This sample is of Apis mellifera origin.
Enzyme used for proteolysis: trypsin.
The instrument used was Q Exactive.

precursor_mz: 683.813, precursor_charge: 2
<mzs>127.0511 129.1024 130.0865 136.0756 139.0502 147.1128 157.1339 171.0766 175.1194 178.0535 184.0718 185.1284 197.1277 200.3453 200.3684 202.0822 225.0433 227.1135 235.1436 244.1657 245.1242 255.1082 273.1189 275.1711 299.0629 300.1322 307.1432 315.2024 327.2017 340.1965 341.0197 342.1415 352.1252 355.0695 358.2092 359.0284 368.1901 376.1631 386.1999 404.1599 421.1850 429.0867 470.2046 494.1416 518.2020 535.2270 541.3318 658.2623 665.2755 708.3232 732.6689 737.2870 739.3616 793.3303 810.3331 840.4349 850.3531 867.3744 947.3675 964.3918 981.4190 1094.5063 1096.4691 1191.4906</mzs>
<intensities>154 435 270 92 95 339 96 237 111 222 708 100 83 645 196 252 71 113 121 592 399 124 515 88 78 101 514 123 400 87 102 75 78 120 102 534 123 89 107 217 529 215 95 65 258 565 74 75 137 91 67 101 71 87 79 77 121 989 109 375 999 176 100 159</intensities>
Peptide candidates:
1. GSGALNGQFNNC[Carbamidomethyl]K, 99%
Mods: carbamidomethylation on C12; Theoretical neutral mass: 1365.6095 Da; Bond coverage: 8 of 12; Organism: Apis mellifera; Measured neutral mass: 1365.611 Da; Residues whose order the peaks leave open: G1-G3, G7-F9
Explained peaks: y1 = 147.1128, y2 = 307.1432, y3 = 421.1850, y4 = 535.2270, y7 = 867.3744, y8 = 981.4190, y9 = 1094.5063, b3 = 202.0822, b4 = 273.1189, b5 = 386.1999, y1-H2O = 129.1024, y1-NH3 = 130.0865, y3-NH3 = 404.1599, y4-NH3 = 518.2020, y5-NH3 = 665.2755, y6-NH3 = 793.3303, y7-NH3 = 850.3531, y8-NH3 = 964.3918, b2-H2O = 127.0511, b3-H2O = 184.0718, b4-H2O = 255.1082, b5-H2O = 368.1901, a4 = 245.1242, a5 = 358.2092, int AL-CO = 157.1339, int AL = 185.1284, int NGQ = 300.1322, int FNN = 376.1631